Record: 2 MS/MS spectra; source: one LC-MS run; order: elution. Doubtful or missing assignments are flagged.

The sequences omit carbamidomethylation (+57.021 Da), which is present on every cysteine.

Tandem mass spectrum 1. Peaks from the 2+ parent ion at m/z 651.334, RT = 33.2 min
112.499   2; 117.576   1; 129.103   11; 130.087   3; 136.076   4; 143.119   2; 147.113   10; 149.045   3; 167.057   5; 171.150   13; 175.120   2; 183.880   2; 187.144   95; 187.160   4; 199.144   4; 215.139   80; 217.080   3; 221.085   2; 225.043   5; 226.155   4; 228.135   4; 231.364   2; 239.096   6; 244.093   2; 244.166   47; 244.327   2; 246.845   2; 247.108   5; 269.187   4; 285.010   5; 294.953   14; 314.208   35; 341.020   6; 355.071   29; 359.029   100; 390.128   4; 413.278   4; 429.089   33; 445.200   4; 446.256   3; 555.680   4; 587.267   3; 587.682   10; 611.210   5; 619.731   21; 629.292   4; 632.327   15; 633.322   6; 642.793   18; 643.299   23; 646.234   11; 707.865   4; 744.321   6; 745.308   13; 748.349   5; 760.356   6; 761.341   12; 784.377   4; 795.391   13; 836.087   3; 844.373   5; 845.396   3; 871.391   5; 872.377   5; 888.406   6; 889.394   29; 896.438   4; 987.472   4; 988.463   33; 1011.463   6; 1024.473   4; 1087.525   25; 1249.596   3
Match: TLVVQDTN[Deamidated]ADPK
Match confidence: favoured
Not ruled out: TLVVQ[Deamidated]DTNADPK - outside chance
Fragment ions, taking the likeliest candidate:
y1 147.113
y2 244.166
y7 761.341
y8 889.394
y8++ 445.200
y9 988.463
y10 1087.525
b2 215.139
b3 314.208
b4 413.278
y1-H2O 129.103
y1-NH3 130.087
y2-H2O 226.155
y8-H2O 871.391
a2 187.144
internal-VV-CO 171.150
internal-VV 199.144
internal-VQ 228.135
internal-QD 244.093

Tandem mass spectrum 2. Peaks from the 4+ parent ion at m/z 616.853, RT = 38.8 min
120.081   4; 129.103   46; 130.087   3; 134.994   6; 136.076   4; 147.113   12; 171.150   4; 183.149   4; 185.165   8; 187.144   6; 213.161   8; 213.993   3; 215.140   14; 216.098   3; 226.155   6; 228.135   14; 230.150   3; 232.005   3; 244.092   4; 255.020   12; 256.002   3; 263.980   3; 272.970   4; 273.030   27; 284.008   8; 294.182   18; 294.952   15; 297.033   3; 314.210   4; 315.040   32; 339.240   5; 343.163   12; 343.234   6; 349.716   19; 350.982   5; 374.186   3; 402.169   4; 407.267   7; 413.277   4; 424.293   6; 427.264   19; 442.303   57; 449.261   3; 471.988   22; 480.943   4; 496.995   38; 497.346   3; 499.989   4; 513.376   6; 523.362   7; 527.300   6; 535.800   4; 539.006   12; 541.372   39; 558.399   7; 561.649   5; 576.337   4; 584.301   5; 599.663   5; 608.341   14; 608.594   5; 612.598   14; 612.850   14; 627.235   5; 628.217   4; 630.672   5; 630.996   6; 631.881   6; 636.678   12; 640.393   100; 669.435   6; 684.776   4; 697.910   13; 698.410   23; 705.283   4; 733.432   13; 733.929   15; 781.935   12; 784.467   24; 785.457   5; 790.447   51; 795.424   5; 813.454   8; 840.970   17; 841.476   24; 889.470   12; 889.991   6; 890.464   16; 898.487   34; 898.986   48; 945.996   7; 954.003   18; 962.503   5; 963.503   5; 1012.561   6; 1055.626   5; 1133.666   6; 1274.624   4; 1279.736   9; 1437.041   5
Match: KTLVVQDTNADPKIKDYKLFK
Match confidence: secure
Fragment ions:
y1 147.113
y2 294.182
y3 407.267
y5++ 349.716
y6 813.454
y10++ 640.393
y10+++ 427.264
y11++ 697.910
y12++ 733.432
y13++ 790.447
y13+++ 527.300
y14++ 840.970
y15++ 898.487
y16++ 962.503
b2 230.150
b3 343.234
b4 442.303
b5 541.372
b6 669.435
b7 784.467
b10++ 535.800
y1-H2O 129.103
y1-NH3 130.087
y10-NH3++ 631.881
y13-NH3++ 781.935
y15-H2O++ 889.470
y16-NH3++ 954.003
b4-H2O 424.293
b5-H2O 523.362
b11-H2O++ 584.301
a5 513.376
precursor-NH3++++ 612.598
internal-LV-CO 185.165
internal-TL-CO 187.144
internal-LV 213.161
internal-TL 215.140
internal-TN 216.098
internal-PK 226.155
internal-VQ 228.135
internal-QD 244.092
internal-TLV 314.210
internal-PKI 339.240
internal-VQD 343.163
internal-TLVV 413.277
imm F 120.081
imm Y 136.076
precursor-NH3++++ M+1 612.850
y12++ M+1 733.929
y14++ M+1 841.476
y15++ M+1 898.986

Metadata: The biological source of the sample is Homo sapiens. Protease: trypsin. Dissociation method: HCD.